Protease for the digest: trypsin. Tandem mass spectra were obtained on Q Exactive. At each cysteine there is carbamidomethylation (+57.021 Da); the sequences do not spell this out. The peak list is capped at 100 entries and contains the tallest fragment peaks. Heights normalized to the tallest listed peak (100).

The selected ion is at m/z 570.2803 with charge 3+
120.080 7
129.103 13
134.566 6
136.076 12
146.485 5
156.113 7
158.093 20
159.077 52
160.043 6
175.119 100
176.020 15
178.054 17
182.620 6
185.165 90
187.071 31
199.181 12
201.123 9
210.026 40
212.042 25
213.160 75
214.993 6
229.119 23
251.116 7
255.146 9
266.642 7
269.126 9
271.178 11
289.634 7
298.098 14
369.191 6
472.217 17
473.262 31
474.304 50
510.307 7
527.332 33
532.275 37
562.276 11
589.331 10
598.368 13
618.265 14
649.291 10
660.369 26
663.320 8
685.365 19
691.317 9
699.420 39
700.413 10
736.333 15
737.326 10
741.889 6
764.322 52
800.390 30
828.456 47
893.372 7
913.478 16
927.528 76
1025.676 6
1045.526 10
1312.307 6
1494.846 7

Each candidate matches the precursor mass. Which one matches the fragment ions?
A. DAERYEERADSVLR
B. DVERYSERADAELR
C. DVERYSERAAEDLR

DAERYEERADSVLR, choice A. The number of matched b and y ions is 10 for A, 2 for B and 4 for C.

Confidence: very strong, 99%
Marked peaks: [(136.076, "imm Y"), (158.093, "y1-NH3"), (159.077, "a2"), (175.119, "y1"), (187.071, "b2"), (271.178, "y2-NH3"), (472.217, "b4"), (473.262, "y8(2+)"), (474.304, "y4"), (589.331, "y5"), (618.265, "b10(2+)"), (660.369, "y6"), (736.333, "a6"), (764.322, "b6"), (893.372, "b7")]